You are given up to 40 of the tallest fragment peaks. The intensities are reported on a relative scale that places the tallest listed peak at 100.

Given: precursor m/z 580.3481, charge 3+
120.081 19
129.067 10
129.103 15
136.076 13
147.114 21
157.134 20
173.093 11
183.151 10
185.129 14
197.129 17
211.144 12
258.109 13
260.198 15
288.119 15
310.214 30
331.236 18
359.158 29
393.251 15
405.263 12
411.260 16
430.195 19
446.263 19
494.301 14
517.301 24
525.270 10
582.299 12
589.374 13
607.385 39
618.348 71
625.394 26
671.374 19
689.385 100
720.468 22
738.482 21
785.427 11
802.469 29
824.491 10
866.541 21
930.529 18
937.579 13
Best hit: IPVITTIAGALATADAIK
Reliability: confident
PTMs: none | Calculated monoisotopic mass: 1738.0240 Da | Precursor mass error: -0.9 ppm | Intensity explained: 82% | Residues whose order the peaks leave open: I1-P2, I4-T6
Peak assignments: 129.067 (int. AG), 129.103 (y1-H2O+), 147.114 (y1+), 157.134 (int. IA-CO), 173.093 (int. AT), 183.151 (a2+), 185.129 (int. IA), 197.129 (int. PV), 211.144 (b2+), 258.109 (int. ADA), 260.198 (y2+), 288.119 (int. TAD), 310.214 (b3+), 331.236 (y3+), 359.158 (int. ATAD), 411.260 (int. PVIT), 446.263 (y4+), 517.301 (y5+), 607.385 (b6-H2O+), 618.348 (y6+), 625.394 (b6+), 671.374 (y7-H2O+), 689.385 (y7+), 720.468 (b7-H2O+), 738.482 (b7+), 802.469 (y8+), 866.541 (b9+), 930.529 (y10+), 937.579 (b10+)

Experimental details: Proteolytic enzyme: trypsin. These are HCD spectra.